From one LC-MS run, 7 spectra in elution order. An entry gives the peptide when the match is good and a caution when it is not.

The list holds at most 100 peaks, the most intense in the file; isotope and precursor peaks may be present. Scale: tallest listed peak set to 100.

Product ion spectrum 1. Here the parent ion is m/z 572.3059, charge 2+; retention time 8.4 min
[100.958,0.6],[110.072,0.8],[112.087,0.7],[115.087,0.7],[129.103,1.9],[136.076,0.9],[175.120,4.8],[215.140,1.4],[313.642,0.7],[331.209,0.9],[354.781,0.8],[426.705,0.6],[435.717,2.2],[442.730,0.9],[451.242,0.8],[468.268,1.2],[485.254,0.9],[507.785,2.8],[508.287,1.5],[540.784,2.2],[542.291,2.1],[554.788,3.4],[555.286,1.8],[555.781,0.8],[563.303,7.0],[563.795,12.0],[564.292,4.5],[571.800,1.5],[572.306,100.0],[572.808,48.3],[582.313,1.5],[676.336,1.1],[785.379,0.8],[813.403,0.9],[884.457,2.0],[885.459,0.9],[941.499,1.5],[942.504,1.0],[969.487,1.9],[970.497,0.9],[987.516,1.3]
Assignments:
- 175.120: y1 +R
- 331.209: y3 +GV
- 468.268: y4 +H
- 582.313: y5 +N
- 451.242: y7^2 +YR
- 507.785: y8^2 +L
- 676.336: b5
- 813.403: b6 +H
- 435.717: b7^2 +G
- 969.487: b8 +V
- 485.254: b8^2
- 884.457: y7-17
- 442.730: y7-17^2
- 426.705: b7-18^2
- 215.140: a2
- 941.499: a8
- 563.303: parent-18^2
- 563.795: parent-17^2
- 572.306: parent^2
- 110.072: immonium H
- 112.087: immonium R-17
- 136.076: immonium Y
- 508.287: y8^2+i
- 564.292: parent-17^2+i
- 572.808: parent^2+i
- 885.459: y7-17+i
- 942.504: a8+i
- 970.497: b8+i
Assignment: ELYRNHGVR (95%)

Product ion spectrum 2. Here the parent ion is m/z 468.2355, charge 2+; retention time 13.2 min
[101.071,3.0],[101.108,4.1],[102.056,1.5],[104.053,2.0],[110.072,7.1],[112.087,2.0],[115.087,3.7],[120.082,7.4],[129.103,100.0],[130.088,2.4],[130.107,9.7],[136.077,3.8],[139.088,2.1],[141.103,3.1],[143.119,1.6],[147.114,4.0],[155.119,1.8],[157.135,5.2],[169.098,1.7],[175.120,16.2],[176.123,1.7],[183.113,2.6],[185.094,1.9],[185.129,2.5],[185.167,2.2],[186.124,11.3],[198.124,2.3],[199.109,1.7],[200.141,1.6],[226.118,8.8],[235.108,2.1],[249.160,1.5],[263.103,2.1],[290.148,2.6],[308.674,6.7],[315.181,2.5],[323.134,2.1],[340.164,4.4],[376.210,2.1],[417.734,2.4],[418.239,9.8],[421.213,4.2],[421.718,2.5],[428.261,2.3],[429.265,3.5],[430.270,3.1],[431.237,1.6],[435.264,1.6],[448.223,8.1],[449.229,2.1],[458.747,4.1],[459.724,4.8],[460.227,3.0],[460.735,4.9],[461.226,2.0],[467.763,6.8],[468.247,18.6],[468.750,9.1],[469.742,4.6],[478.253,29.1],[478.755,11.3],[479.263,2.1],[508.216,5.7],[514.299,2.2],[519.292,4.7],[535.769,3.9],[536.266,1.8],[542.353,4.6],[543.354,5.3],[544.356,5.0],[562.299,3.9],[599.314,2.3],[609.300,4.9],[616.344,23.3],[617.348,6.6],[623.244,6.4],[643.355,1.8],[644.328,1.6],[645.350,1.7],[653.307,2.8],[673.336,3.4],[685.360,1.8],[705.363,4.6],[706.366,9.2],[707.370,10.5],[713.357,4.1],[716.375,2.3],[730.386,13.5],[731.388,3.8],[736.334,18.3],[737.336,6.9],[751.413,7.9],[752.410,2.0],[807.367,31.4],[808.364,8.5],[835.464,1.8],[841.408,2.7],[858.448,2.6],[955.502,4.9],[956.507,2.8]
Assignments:
- 175.120: y1 +R
- 736.334: y6
- 807.367: y7 +A
- 200.141: b2 +KA
- 183.113: b2-17
- 101.108: a1
- 459.724: parent-17^2
- 102.056: immonium E
- 104.053: immonium M
- 112.087: immonium R-17
- 176.123: y1+i
- 460.227: parent-17^2+i
- 737.336: y6+i
- 808.364: y7+i
Assignment: KAM[Oxidation]DEIGR (35%)

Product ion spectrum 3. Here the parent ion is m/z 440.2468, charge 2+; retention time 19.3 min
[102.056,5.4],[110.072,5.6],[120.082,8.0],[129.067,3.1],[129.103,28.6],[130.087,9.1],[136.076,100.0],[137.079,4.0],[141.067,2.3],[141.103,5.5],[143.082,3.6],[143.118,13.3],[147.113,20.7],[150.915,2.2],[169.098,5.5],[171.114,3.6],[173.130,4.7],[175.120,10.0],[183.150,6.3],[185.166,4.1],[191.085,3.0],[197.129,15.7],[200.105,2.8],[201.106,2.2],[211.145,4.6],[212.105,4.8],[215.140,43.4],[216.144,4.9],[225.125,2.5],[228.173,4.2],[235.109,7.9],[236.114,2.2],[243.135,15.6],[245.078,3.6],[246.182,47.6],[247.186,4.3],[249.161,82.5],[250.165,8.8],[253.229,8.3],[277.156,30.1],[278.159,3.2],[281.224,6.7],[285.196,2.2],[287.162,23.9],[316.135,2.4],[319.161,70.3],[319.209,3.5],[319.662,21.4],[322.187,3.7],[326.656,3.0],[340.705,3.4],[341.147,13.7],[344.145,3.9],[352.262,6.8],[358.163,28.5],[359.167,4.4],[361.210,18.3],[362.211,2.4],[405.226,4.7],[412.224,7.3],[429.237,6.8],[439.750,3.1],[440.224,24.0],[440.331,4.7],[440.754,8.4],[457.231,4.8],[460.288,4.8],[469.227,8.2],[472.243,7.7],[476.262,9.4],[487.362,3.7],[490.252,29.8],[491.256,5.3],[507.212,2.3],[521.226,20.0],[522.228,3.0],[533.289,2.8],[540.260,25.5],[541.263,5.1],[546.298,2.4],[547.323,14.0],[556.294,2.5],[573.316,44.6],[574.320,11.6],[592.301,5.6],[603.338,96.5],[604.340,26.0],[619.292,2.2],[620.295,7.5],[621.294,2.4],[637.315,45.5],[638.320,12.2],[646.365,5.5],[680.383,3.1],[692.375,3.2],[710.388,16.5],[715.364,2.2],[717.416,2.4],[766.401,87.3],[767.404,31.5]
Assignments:
- 147.113: y1 +K
- 246.182: y2 +V
- 361.210: y3 +D
- 490.252: y4 +E
- 603.338: y5 +I
- 766.401: y6 +Y
- 277.156: b2 +IY
- 129.103: y1-18
- 130.087: y1-17
- 228.173: y2-18
- 472.243: y4-18
- 715.364: b6-18
- 249.161: a2
- 215.140: int. IE-28
- 225.125: int. IE-18
- 243.135: int. IE
- 245.078: int. ED
- 344.145: int. EDV
- 358.163: int. IED
- 457.231: int. IEDV
- 521.226: int. YIED
- 102.056: immonium E
- 136.076: immonium Y
- 137.079: immonium Y+i
- 216.144: int. IE-28+i
- 247.186: y2+i
- 250.165: a2+i
- 278.159: b2+i
- 359.167: int. IED+i
- 362.211: y3+i
- 491.256: y4+i
- 522.228: int. YIED+i
- 604.340: y5+i
- 767.404: y6+i
Assignment: IYIEDVK (98%)

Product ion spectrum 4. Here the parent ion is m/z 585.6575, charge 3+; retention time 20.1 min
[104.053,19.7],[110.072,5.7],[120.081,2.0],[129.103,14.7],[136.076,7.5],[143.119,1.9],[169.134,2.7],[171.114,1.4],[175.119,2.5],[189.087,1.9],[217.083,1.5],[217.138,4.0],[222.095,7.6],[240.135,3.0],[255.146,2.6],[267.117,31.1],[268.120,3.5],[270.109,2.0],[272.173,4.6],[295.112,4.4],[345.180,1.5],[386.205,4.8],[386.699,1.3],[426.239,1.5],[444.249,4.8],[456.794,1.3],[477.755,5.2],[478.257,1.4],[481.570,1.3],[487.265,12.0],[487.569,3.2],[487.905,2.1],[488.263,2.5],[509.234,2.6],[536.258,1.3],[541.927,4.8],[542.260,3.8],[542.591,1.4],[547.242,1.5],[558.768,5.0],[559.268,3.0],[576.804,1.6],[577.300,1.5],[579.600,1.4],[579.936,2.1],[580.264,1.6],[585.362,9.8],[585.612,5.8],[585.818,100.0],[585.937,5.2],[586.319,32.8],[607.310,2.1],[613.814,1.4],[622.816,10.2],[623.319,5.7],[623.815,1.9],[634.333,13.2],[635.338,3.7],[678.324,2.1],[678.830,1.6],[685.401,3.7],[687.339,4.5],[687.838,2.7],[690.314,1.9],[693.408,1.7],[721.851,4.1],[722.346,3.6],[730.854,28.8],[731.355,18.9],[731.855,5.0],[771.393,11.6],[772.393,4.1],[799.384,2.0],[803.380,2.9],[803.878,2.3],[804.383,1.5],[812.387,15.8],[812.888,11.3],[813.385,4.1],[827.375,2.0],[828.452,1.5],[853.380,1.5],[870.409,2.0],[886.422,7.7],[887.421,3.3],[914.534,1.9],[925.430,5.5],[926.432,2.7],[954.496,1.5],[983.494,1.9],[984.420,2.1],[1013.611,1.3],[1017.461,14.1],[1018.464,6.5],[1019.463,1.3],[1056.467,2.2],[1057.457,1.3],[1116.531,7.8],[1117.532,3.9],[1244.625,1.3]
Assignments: no assignments
Assignment: no confident match
Seems to contain ions of: MYSEKVMDHFTNPR, charge 3, m/z 585.61; its peaks: y1 175.119, y2 272.173, b2 295.112, y4 487.265, y5 634.333, y6 771.393, y7 886.422, b8 984.420, y8 1017.461, y9 1116.531, y10 1244.625

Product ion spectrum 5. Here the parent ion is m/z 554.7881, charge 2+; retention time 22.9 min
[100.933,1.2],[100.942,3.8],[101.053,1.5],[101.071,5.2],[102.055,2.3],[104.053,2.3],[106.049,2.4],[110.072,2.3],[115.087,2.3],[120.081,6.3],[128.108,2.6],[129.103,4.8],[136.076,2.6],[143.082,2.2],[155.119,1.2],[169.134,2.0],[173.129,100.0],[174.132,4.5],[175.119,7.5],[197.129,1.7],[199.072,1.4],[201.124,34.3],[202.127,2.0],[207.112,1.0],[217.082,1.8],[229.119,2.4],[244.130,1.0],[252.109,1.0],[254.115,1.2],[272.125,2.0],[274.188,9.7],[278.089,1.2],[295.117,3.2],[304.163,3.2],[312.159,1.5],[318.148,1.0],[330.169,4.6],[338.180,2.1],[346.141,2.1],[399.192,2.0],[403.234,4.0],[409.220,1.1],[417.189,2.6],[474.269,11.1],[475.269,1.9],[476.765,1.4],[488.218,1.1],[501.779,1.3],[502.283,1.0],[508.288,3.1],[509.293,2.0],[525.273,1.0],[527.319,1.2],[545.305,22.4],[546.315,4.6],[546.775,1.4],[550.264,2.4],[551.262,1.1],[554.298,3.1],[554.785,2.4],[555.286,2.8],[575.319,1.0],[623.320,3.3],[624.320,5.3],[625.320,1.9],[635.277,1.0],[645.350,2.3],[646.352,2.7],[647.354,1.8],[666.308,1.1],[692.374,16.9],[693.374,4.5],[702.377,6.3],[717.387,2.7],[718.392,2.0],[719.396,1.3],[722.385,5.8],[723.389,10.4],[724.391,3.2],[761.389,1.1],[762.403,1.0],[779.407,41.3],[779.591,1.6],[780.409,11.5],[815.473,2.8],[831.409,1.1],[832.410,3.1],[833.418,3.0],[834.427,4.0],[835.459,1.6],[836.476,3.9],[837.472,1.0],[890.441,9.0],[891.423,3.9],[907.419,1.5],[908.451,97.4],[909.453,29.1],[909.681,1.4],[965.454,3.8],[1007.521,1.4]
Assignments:
- 175.119: y1 +R
- 338.180: y2 +Y
- 508.288: y4 +AV
- 779.407: y7 +AAE
- 908.451: y8 +E
- 201.124: b2 +LS
- 330.169: b3 +E
- 761.389: y7-18
- 890.441: y8-18
- 891.423: y8-17
- 312.159: b3-18
- 173.129: a2
- 554.785: parent^2
- 115.087: int. AA-28
- 143.082: int. AA
- 199.072: int. SE-18
- 217.082: int. SE
- 254.115: int. EAA-18
- 272.125: int. EAA
- 102.055: immonium E
- 136.076: immonium Y
- 174.132: a2+i
- 202.127: b2+i
- 509.293: y4+i
- 555.286: parent^2+i
- 780.409: y7+i
- 909.453: y8+i
Assignment: LSEAAEAVYR (50%)

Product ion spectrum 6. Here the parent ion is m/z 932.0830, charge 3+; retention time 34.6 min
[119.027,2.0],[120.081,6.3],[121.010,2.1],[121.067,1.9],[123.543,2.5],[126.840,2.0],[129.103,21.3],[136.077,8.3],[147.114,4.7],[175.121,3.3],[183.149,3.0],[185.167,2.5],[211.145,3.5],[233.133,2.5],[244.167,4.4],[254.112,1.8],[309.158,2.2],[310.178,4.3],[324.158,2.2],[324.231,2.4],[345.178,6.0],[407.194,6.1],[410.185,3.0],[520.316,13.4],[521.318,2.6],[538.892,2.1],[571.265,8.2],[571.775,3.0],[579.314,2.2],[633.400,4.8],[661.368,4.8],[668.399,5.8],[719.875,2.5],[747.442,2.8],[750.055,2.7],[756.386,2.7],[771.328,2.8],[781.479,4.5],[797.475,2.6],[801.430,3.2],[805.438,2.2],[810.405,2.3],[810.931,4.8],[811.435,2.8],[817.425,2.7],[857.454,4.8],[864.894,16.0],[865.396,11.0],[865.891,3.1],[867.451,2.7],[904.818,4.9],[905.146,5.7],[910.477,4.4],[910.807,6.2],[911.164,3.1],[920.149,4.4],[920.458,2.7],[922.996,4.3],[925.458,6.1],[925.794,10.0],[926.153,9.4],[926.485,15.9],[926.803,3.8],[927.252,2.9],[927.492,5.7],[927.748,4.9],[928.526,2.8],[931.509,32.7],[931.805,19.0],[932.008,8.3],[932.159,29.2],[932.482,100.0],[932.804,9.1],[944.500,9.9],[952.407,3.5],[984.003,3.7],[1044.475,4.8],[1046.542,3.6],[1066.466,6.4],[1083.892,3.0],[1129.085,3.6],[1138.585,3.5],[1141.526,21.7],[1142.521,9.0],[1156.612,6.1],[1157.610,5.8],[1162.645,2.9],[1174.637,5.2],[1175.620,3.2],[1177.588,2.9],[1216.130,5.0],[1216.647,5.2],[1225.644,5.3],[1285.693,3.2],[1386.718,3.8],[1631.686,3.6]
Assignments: no assignments
Assignment: no confident match

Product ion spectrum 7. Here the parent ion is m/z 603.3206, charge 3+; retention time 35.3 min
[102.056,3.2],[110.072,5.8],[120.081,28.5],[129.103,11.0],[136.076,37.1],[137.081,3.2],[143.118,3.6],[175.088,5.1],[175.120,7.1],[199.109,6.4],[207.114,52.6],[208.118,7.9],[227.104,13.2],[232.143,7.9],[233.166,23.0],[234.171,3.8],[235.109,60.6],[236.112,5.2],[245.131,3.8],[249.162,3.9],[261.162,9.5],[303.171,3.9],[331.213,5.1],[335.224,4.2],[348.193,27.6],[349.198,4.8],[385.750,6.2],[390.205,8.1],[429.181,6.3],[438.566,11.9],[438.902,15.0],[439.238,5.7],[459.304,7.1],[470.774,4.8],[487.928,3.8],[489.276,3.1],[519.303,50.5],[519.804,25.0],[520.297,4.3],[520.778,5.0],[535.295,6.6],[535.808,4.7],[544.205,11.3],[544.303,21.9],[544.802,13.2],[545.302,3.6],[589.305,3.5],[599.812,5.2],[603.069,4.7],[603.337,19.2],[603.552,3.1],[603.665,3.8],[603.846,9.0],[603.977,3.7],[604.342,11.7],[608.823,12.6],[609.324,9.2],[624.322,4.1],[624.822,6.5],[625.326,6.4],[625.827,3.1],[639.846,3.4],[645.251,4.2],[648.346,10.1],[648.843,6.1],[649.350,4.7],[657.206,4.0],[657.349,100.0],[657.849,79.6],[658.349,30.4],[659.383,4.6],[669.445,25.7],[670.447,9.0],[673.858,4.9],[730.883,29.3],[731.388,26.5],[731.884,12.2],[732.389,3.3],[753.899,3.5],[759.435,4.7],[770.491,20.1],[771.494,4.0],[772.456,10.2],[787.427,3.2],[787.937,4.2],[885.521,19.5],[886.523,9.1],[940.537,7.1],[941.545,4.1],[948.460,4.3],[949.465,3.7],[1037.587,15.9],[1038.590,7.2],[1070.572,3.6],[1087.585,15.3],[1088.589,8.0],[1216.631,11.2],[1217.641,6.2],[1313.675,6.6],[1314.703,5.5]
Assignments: no assignments
Assignment: none found

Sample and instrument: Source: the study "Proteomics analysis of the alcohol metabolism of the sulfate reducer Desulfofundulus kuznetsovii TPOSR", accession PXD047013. The sample was taken from Desulfofundulus sp. TPOSR. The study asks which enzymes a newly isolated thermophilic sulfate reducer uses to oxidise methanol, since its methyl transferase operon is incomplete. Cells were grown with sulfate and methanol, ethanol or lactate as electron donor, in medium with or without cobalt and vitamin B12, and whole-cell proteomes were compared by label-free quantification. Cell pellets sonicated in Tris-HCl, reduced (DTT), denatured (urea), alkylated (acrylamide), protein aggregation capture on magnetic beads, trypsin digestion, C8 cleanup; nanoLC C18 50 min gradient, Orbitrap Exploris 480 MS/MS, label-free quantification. Sample conditions: strain: TPOSR (DSM 110707); genome: GCF_011393055.1; material: cells; treatment: lactate (20 mM) as electron donor; time: mid-exponential phase. The protease used was trypsin. Instrument used: Orbitrap Exploris 480. Fragmentation used: HCD.